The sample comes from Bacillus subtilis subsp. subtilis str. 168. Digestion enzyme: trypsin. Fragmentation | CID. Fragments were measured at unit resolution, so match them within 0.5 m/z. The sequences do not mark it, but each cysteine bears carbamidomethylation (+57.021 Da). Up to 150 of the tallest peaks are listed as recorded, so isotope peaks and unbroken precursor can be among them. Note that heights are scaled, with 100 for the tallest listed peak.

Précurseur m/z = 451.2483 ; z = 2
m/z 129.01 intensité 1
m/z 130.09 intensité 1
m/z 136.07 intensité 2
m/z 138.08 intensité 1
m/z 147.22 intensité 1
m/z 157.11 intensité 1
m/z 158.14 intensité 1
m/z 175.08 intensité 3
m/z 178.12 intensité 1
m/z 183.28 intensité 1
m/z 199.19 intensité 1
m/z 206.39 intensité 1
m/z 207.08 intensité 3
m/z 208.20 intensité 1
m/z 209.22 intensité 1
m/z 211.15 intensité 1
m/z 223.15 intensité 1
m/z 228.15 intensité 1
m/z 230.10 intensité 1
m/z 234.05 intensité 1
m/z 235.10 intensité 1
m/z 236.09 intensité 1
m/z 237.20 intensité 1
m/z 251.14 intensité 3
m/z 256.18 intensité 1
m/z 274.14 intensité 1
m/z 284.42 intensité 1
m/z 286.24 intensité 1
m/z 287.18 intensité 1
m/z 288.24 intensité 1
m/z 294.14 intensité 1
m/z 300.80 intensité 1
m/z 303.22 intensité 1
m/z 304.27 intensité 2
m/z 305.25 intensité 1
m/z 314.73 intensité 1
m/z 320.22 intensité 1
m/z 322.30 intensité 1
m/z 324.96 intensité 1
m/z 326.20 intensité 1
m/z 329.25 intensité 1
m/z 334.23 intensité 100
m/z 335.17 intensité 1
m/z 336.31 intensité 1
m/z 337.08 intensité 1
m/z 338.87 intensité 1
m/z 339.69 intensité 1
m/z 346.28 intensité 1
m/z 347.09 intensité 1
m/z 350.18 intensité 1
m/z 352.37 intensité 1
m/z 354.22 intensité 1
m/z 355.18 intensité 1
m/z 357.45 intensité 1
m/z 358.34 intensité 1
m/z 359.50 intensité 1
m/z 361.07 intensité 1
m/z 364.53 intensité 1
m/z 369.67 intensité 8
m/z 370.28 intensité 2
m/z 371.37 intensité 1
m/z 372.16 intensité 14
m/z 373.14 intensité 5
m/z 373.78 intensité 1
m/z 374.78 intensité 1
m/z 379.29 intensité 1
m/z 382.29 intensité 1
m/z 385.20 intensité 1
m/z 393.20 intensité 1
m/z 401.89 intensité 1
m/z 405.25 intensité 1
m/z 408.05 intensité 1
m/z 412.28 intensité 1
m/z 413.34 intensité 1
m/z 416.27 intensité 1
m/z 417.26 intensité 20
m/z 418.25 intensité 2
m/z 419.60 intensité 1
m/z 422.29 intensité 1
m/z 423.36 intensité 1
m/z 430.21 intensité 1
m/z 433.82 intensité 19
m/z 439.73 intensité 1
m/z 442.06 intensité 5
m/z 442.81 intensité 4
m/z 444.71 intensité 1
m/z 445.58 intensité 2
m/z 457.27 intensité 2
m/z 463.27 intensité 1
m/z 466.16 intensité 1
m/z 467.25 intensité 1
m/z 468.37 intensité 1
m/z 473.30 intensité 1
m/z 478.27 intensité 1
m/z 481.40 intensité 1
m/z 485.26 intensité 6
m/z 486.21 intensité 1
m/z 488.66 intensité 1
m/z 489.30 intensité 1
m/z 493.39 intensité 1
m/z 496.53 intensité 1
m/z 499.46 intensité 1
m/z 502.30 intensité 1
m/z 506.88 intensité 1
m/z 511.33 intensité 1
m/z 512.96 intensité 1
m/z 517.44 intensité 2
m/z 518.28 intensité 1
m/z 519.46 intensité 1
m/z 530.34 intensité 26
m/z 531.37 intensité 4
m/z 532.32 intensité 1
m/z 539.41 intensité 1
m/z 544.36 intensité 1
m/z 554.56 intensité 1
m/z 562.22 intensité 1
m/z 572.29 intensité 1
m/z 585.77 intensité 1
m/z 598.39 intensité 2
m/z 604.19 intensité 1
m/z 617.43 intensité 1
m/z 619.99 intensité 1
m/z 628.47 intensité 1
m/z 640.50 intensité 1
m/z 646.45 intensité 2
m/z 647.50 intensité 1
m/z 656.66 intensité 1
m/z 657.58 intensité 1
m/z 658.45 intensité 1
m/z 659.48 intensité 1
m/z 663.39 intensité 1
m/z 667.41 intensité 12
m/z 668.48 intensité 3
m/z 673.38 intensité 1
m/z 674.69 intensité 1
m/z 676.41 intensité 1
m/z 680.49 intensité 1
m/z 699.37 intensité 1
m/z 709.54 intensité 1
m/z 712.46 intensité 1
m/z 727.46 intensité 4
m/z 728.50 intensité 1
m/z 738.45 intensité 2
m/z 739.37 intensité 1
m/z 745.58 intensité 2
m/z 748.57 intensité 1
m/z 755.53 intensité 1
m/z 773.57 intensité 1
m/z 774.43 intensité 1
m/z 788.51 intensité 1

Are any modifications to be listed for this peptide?
No, none to report.

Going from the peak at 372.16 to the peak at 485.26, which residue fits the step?
A residue mass of 113.08, that of leucine or isoleucine (L/I), matches the observed gap of 113.10.

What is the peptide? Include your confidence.
YAHLIER
Assignment confidence: near certain
Alternatives: none in contention

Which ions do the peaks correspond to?
175.08: y1
207.08: a2
304.27: y2
334.23: y5++
369.67: y6++
372.16: b3
373.14: b3 isotope
417.26: y3
418.25: y3 isotope
485.26: b4
486.21: b4 isotope
530.34: y4
531.37: y4 isotope
598.39: b5
667.41: y5
668.48: y5 isotope
727.46: b6
728.50: b6 isotope
738.45: y6
739.37: y6 isotope